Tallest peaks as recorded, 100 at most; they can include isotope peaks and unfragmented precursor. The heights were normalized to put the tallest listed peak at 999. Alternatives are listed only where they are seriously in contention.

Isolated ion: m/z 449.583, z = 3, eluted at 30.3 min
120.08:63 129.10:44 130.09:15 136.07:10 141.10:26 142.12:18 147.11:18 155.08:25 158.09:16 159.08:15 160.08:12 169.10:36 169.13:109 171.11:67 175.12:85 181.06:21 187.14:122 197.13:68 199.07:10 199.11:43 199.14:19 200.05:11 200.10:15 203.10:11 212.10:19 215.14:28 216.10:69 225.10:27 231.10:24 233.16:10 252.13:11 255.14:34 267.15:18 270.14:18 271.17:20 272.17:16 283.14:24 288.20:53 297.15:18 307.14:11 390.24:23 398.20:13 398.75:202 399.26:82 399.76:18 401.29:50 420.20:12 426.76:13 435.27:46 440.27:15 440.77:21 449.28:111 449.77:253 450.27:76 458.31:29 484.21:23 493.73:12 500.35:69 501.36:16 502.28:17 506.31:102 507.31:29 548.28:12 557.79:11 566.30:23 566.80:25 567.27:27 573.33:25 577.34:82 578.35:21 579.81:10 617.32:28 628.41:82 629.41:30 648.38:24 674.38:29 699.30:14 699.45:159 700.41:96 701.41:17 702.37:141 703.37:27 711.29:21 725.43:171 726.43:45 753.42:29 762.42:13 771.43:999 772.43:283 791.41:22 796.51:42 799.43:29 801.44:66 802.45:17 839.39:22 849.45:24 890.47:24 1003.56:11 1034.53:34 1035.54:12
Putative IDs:
  LTELVDKLQC[+57.0215]K 90%
Mods: carbamidomethylation on C10; Monoisotopic mass: 1345.7275 Da; Matched intensity: 9%; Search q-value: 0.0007; Protein match: Myosin-3 (myo-3, P12844)
Peak labels:
m/z 129.10: y1-18
m/z 130.09: y1-17
m/z 147.11: y1
m/z 187.14: a2
m/z 197.13: b2-18
m/z 215.14: b2
m/z 307.14: y2
m/z 502.28: y8^2
m/z 548.28: y4
m/z 557.79: y9-18^2
m/z 566.80: y9^2
m/z 617.32: y10^2
m/z 791.41: y6
m/z 890.47: y7
m/z 1003.56: y8

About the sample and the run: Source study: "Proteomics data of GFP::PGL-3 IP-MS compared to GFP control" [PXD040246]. The sample derives from Caenorhabditis elegans. Cleaved with trypsin. The fragmentation method was HCD, and the measurements were made on Orbitrap Exploris 480.